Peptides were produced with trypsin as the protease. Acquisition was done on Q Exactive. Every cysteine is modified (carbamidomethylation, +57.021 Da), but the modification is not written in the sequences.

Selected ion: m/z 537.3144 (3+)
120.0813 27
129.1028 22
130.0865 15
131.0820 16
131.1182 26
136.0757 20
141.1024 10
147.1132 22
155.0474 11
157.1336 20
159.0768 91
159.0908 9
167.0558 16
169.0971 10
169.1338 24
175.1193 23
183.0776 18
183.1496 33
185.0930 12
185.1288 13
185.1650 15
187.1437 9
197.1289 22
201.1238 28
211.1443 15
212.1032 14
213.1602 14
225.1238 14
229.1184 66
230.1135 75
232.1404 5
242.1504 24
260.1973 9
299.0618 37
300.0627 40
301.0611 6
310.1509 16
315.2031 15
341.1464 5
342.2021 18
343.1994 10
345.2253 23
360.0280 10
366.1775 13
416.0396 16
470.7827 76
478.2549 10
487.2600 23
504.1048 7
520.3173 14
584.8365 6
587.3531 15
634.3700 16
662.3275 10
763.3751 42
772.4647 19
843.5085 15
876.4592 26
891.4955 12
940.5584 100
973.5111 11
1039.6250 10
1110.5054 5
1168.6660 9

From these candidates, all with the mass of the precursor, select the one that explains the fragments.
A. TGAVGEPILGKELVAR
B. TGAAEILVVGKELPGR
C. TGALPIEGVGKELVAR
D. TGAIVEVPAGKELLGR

Answer: D (TGAIVEVPAGKELLGR). Counting the matched b and y ions gives 6 for A, 8 for B, 8 for C and 16 for D.

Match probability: 0.99
Fragment annotation: [(175.1193, "y1"), (232.1404, "y2"), (345.2253, "y3"), (587.3531, "y5"), (772.4647, "y7"), (843.5085, "y8"), (940.5584, "y9"), (470.7827, "y9 2+"), (1039.6250, "y10"), (520.3173, "y10 2+"), (1168.6660, "y11"), (584.8365, "y11 2+"), (634.3700, "y12 2+"), (159.0768, "b2"), (230.1135, "b3"), (343.1994, "b4"), (212.1032, "b3-H2O"), (131.0820, "a2"), (315.2031, "a4"), (242.1504, "int GAI"), (342.2021, "int IVE")]